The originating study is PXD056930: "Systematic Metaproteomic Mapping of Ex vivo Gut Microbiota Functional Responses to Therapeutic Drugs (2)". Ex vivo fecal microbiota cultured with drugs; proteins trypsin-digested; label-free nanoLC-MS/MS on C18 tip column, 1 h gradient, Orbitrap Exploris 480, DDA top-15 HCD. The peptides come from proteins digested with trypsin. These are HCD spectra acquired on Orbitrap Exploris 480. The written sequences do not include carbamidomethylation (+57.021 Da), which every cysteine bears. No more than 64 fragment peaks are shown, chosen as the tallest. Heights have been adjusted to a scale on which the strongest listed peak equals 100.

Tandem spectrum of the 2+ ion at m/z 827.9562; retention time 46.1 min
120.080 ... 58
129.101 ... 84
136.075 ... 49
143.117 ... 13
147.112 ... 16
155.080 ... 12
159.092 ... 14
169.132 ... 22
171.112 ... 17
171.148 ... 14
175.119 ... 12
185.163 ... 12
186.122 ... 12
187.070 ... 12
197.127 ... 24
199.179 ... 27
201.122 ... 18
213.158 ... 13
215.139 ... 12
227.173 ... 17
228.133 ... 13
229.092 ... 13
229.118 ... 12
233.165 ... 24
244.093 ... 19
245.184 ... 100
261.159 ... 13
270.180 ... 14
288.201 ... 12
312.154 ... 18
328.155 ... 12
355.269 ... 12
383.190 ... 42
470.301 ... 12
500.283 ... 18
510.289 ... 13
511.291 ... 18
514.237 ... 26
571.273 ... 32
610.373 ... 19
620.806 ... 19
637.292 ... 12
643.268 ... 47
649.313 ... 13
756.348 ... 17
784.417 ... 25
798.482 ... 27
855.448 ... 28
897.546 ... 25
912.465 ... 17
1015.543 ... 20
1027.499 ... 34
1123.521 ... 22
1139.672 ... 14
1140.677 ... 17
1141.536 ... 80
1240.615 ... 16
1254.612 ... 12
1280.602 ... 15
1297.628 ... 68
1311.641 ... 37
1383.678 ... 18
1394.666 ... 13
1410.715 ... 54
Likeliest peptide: KLLDQGEAGDNVGLLL (near certain, 99%)
Mods: none | Molecular formula: C72H123N19O25 | Calculated monoisotopic mass: 1653.8938 Da | Share of listed intensity explained: 38% | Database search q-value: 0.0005 | Measured neutral mass: 1653.898 Da | Termini: one end was not made by the enzyme | Order not shown by the fragments: K1-L3, Q5-E7
Interpreted peaks:
120.080 ... 58 <n/a>
129.101 ... 84 <n/a>
136.075 ... 49 <n/a>
143.117 ... 13 <n/a>
147.112 ... 16 <n/a>
155.080 ... 12 <n/a>
159.092 ... 14 <n/a>
169.132 ... 22 <n/a>
171.112 ... 17 <n/a>
171.148 ... 14 <n/a>
175.119 ... 12 <n/a>
185.163 ... 12 <n/a>
186.122 ... 12 <n/a>
187.070 ... 12 <n/a>
197.127 ... 24 <n/a>
199.179 ... 27 <n/a>
201.122 ... 18 <n/a>
213.158 ... 13 <n/a>
215.139 ... 12 <n/a>
227.173 ... 17 <y2-H2O>
228.133 ... 13 <n/a>
229.092 ... 13 <n/a>
229.118 ... 12 <n/a>
233.165 ... 24 <n/a>
244.093 ... 19 <int AGD>
245.184 ... 100 <y2>
261.159 ... 13 <n/a>
270.180 ... 14 <int VGL>
288.201 ... 12 <n/a>
312.154 ... 18 <n/a>
328.155 ... 12 <n/a>
355.269 ... 12 <b3>
383.190 ... 42 <n/a>
470.301 ... 12 <b4>
500.283 ... 18 <n/a>
510.289 ... 13 <n/a>
511.291 ... 18 <n/a>
514.237 ... 26 <n/a>
571.273 ... 32 <b11++>
610.373 ... 19 <n/a>
620.806 ... 19 <b12++>
637.292 ... 12 <n/a>
643.268 ... 47 <n/a>
649.313 ... 13 <b13++>
756.348 ... 17 <n/a>
784.417 ... 25 <b7>
798.482 ... 27 <n/a>
855.448 ... 28 <b8>
897.546 ... 25 <n/a>
912.465 ... 17 <b9>
1015.543 ... 20 <n/a>
1027.499 ... 34 <b10>
1123.521 ... 22 <b11-H2O>
1139.672 ... 14 <n/a>
1140.677 ... 17 <n/a>
1141.536 ... 80 <b11>
1240.615 ... 16 <b12>
1254.612 ... 12 <n/a>
1280.602 ... 15 <b13-NH3>
1297.628 ... 68 <b13>
1311.641 ... 37 <n/a>
1383.678 ... 18 <n/a>
1394.666 ... 13 <n/a>
1410.715 ... 54 <b14>